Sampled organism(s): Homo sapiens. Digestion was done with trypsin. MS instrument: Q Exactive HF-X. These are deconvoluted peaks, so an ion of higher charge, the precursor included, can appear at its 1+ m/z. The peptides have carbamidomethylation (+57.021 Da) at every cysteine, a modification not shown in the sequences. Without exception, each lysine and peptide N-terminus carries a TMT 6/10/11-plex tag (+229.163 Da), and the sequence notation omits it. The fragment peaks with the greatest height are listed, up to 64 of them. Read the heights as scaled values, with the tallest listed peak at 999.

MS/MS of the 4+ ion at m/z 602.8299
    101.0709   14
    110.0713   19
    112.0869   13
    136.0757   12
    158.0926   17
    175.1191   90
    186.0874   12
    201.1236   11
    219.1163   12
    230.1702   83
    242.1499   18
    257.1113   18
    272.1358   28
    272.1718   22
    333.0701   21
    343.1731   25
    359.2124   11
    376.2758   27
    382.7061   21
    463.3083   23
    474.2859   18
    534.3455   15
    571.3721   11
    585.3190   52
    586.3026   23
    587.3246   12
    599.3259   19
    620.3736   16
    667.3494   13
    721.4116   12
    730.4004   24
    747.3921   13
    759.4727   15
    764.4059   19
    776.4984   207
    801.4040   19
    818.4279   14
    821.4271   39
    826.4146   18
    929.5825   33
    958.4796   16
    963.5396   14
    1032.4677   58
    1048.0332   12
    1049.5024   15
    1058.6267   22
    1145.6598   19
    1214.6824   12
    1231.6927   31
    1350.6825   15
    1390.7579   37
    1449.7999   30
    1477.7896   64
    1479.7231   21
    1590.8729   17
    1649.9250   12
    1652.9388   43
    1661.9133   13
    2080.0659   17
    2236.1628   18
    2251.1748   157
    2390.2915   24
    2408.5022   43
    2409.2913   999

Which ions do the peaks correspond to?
{"175.1191": "y1 +R", "272.1718": "y2 +P", "747.3921": "y6", "818.4279": "y7 +A", "1350.6825": "y13", "1479.7231": "y14 +E", "2080.0659": "y17 +QKD", "929.5825": "b4", "1058.6267": "b5 +E", "1145.6598": "b6 +S", "1390.7579": "b9 +STG", "1477.7896": "b10 +S", "1590.8729": "b11 +L", "1661.9133": "b12 +A", "158.0926": "y1-17", "599.3259": "y5-17", "801.4040": "y7-17", "1214.6824": "b7-18", "730.4004": "b10-18^2", "1449.7999": "a10", "101.0709": "Imm-Q", "112.0869": "Imm-R-17", "230.1702": "cleaved tag"}

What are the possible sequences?
VQKDESSTGSLAMSTRPR
Est. probability: 99%

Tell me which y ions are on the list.
y1, y2, y6, y7, y13, y14 and y17.